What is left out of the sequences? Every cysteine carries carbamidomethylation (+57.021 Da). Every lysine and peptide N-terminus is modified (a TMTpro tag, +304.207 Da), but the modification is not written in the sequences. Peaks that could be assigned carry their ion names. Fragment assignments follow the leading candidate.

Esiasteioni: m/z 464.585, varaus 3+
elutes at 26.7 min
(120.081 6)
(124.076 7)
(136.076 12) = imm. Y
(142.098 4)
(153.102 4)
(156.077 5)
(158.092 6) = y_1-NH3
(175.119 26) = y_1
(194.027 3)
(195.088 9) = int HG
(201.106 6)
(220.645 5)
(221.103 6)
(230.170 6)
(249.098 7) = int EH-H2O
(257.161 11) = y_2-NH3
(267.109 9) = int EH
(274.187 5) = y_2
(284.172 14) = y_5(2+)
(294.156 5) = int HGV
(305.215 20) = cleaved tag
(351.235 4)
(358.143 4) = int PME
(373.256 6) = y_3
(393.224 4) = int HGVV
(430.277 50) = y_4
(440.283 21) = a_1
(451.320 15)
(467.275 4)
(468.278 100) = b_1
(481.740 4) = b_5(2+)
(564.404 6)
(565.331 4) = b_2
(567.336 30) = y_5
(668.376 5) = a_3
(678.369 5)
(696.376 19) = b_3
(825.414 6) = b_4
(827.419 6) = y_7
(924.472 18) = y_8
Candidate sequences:
* YPMEHGVVR [very strong]
Modified residues: only the fixed ones; Elemental formula: C56[13C]7H99N15[15N]2O16S; Theoretical neutral mass: 1390.7352 Da; Bond coverage: 8 of 8; Precursor neutral mass: 1390.733 Da; Order taken from the database: none

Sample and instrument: Species: Rattus norvegicus. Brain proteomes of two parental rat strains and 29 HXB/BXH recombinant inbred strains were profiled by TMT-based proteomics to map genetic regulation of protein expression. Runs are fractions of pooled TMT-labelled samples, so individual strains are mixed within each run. Sample details: material: whole brain. Cleaved with trypsin. Spectra were acquired by HCD fragmentation; the instrument was Orbitrap Fusion.